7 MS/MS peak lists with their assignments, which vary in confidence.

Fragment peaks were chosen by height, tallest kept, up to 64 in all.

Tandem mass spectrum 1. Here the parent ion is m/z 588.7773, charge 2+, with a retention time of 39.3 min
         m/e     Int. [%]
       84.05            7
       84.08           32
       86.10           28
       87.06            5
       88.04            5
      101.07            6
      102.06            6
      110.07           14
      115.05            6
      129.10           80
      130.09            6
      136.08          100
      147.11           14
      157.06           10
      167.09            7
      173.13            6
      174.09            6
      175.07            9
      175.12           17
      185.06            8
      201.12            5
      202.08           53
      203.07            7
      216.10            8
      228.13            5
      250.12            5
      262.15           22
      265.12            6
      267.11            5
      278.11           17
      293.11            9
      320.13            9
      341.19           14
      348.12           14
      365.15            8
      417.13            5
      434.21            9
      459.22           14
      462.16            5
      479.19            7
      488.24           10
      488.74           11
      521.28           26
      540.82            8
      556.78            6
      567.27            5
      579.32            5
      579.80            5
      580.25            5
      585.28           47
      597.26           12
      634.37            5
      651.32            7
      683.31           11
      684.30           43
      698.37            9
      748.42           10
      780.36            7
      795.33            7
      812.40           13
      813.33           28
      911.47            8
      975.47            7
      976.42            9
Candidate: SNYNLPM(ox)H(cam)K [moderate, 70%]
Peak assignments: 84.08 immonium K-NH3; 86.10 immonium L/I; 87.06 immonium N; 110.07 immonium H; 129.10 y1-H2O; 130.09 y1-NH3; 136.08 immonium Y; 147.11 y1; 174.09 a2; 185.06 b2-NH3; 202.08 b2; 228.13 NL internal; 250.12 NY-CO internal; 278.11 NY internal; 341.19 y2; 348.12 b3-NH3; 365.15 b3; 462.16 b4-NH3; 479.19 b4; 488.24 y3; 521.28 y4-CH4SO; 556.78 precursor-CH4SO 2+; 567.27 y4-H2O; 585.28 y4; 698.37 y5; 812.40 y6; 911.47 y7-CH4SO; 975.47 y7

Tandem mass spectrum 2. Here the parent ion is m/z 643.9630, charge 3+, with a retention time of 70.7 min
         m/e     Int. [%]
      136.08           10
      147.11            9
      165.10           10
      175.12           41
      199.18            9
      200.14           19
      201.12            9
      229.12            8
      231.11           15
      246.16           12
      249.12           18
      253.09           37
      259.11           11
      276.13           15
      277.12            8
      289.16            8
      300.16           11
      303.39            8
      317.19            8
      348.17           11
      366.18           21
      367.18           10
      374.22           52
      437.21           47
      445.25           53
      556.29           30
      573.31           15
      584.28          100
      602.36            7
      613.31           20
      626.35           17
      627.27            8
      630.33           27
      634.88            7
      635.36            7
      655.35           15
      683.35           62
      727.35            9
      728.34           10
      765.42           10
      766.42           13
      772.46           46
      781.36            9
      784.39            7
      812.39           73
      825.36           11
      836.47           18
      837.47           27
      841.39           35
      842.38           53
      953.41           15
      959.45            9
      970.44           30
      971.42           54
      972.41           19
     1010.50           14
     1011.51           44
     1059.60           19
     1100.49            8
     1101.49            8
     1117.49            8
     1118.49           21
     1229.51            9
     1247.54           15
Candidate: unknown

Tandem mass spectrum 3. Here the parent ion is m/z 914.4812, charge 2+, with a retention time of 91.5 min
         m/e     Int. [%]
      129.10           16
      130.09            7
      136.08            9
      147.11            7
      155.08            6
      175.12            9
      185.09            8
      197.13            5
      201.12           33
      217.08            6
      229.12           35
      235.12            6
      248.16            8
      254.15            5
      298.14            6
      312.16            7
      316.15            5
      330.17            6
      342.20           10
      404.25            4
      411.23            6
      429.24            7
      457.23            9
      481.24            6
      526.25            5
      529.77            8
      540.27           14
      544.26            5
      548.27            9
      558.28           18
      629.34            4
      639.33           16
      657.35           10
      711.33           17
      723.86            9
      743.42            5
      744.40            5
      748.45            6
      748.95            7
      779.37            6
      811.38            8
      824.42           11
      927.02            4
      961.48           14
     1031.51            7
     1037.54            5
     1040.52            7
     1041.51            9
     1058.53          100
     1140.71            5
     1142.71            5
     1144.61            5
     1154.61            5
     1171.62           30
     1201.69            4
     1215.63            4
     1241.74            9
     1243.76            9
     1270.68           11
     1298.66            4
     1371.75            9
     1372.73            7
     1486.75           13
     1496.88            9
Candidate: DLLDTVLPHLYNE(cam)TK [moderate, 75%]
Peak assignments: 129.10 y1-H2O; 130.09 y1-NH3; 136.08 immonium Y; 147.11 y1; 201.12 a2; 217.08 DT internal; 229.12 b2; 235.12 PH internal; 248.16 y2; 298.14 DTV-H2O internal; 312.16 LDT-H2O internal; 316.15 DTV internal; 330.17 LDT internal; 342.20 b3; 429.24 a4; 457.23 b4; 481.24 y7 2+; 529.77 y8 2+; 540.27 b5-H2O; 548.27 y4; 558.28 b5; 639.33 b6-H2O; 657.35 b6; 711.33 y5; 824.42 y6; 961.48 y7; 1040.52 y8-H2O; 1041.51 y8-NH3; 1058.53 y8; 1171.62 y9; 1270.68 y10; 1371.75 y11; 1486.75 y12

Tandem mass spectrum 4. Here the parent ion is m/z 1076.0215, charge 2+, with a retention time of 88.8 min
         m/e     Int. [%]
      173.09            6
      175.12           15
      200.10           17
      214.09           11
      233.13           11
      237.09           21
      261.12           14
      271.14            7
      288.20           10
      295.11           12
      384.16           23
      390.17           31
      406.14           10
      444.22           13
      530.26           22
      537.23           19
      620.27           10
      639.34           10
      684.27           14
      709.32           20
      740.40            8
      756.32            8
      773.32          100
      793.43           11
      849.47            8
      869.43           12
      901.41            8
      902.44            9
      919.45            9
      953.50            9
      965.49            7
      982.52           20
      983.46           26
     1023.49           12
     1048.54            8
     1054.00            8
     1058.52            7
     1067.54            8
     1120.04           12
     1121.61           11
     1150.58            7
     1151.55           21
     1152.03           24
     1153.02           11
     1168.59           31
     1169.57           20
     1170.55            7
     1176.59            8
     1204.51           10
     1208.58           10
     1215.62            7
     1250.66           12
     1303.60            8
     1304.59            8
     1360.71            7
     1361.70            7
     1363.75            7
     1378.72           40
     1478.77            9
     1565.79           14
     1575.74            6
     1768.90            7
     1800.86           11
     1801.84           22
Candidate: TNGKEPELLE(cam)PIPYEFM(ox)A [low, 40%]
Peak assignments: 173.09 y2-CH4SO; 237.09 y2; 384.16 y3; 390.17 PYE internal; 530.26 b5; 537.23 PYEF internal; 639.34 PELLE(cam) internal; 684.27 PYEFM(ox) internal; 709.32 y6-CH4SO; 773.32 y6; 869.43 b8; 965.49 b9-NH3; 982.52 b9; 983.46 y8; 1150.58 b10-H2O; 1151.55 b10-NH3; 1168.59 b10; 1360.71 b12-H2O; 1361.70 b12-NH3; 1378.72 b12

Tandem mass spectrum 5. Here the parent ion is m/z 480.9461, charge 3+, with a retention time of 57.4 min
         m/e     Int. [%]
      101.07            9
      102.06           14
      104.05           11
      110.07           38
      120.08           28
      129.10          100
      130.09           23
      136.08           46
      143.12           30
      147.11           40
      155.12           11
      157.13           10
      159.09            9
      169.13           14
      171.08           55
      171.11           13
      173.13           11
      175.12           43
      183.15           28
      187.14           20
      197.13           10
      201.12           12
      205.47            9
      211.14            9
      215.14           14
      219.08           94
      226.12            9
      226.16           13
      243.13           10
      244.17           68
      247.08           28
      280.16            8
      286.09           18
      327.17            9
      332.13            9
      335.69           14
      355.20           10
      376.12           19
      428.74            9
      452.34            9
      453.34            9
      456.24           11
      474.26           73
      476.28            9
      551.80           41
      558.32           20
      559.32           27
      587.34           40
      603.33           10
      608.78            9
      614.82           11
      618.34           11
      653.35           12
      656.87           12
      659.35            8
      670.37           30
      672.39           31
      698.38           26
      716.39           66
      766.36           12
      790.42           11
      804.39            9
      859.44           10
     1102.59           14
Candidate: KPLPD(-h2o)HVSIVEPK [high, 85%]
Mass error: +2.0 ppm | Protein: Small ribosomal subunit protein uS3 (RPS3, P23396)
Peak assignments: 102.06 immonium E; 110.07 immonium H; 129.10 y1-H2O; 130.09 y1-NH3; 147.11 y1; 226.16 b2; 244.17 y2; 327.17 b6-NH3 2+; 332.13 PD(-h2o)H internal; 335.69 b6 2+; 355.20 y3-H2O; 428.74 b8 2+; 476.28 b9-H2O 2+; 551.80 y10 2+; 656.87 y12 2+; 670.37 b6; 672.39 y6; 1102.59 y10

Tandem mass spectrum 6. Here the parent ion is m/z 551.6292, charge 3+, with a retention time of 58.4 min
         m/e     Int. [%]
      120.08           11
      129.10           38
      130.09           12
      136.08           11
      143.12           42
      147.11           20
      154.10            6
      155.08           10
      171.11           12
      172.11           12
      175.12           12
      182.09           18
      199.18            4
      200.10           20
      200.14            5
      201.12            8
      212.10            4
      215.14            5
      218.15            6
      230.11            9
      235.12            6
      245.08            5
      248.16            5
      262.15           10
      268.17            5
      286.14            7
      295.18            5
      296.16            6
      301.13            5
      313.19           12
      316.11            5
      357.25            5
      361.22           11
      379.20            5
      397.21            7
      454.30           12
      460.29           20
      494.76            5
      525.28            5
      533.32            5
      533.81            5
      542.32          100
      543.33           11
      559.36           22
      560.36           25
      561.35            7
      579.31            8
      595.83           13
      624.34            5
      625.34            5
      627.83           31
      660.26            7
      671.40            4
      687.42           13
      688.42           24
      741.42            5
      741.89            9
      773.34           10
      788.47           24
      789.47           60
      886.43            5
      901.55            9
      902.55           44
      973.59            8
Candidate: AVDIPH(cam)M(ox)DIEALKK [very low, 20%]; else AVDIPHM(ox)DIE(cam)ALKK [very low, 10%]; else AVDIPHM(ox)D(cam)IEALKK [very low, 5%]
Peak assignments (best match): 129.10 y1-H2O; 130.09 y1-NH3; 143.12 a2; 147.11 y1; 171.11 b2; 286.14 b3; 579.31 y9 2+; 595.83 y10-CH4SO 2+; 627.83 y10 2+; 741.89 y12 2+

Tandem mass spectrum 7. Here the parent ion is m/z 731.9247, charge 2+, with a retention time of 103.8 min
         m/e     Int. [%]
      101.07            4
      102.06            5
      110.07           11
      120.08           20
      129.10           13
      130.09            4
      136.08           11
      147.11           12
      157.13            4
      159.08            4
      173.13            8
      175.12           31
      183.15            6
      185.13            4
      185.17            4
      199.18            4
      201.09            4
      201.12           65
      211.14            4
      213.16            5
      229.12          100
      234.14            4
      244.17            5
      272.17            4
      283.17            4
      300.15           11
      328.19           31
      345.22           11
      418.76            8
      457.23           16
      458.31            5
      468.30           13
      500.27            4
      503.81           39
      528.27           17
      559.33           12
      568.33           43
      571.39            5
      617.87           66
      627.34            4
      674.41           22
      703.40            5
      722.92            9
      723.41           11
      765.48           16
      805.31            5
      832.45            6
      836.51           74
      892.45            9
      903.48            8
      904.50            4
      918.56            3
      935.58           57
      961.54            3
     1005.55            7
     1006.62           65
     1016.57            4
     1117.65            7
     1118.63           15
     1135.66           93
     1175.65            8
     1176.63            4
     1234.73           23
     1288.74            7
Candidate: DLVEAVAH(cam)ILGIR [high, 90%]
Mass error: +3.1 ppm | Protein: Fatty acid synthase (FASN, P49327)
Peak assignments: 102.06 immonium E; 110.07 immonium H; 175.12 y1; 185.17 LV-CO internal; 201.09 EA internal; 201.12 a2; 213.16 LV internal; 229.12 b2; 300.15 VEA internal; 328.19 b3; 345.22 y3; 418.76 y7 2+; 457.23 b4; 458.31 y4; 468.30 y8 2+; 500.27 a5; 503.81 y9 2+; 528.27 b5; 559.33 y10-H2O 2+; 568.33 y10 2+; 571.39 y5; 617.87 y11 2+; 627.34 b6; 674.41 y12 2+; 722.92 precursor-H2O 2+; 723.41 precursor-NH3 2+; 765.48 y6; 836.51 y7; 892.45 b8; 918.56 y8-NH3; 935.58 y8; 1005.55 b9; 1006.62 y9; 1117.65 y10-H2O; 1118.63 b10; 1135.66 y10; 1175.65 b11; 1234.73 y11; 1288.74 b12

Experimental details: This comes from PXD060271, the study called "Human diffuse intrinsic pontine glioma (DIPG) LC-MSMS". Organism of origin: Homo sapiens. Protease: trypsin. Fragmentation was carried out by HCD, with Q Exactive HF as the instrument.